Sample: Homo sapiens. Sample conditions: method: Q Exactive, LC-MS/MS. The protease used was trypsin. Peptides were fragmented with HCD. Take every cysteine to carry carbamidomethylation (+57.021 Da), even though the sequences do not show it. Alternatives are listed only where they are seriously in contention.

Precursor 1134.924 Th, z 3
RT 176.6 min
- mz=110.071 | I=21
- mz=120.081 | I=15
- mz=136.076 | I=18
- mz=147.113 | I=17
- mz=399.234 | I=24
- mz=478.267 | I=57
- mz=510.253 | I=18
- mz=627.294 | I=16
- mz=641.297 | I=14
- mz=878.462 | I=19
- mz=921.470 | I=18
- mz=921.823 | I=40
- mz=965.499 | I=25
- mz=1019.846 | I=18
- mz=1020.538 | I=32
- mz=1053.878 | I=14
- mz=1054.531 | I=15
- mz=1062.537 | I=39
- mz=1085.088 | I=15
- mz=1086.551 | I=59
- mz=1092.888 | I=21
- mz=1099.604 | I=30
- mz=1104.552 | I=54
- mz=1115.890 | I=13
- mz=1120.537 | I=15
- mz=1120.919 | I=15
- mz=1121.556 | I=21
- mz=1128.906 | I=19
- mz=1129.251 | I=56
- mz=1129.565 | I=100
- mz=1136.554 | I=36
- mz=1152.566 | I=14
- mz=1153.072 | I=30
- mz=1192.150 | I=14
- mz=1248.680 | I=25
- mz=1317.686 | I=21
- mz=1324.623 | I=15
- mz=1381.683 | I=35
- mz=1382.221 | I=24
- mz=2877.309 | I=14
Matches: {"LERPVIYIDQTRENVLVETLNHEMYEAK": "toss-up, 60%"}
What each peak is:
ion	m/z
y(1) +K	147.11
y(4) +YEA	510.25
y(5) +M	641.30
y(19) 2+	1152.57
b(3) +LER	399.23
b(9)	1099.60
b(21) 2+	1248.68
prec-H2O 3+	1128.91
prec-NH3 3+	1129.25
immonium H	110.07
immonium Y	136.08
y(19) 2+ isotope	1153.07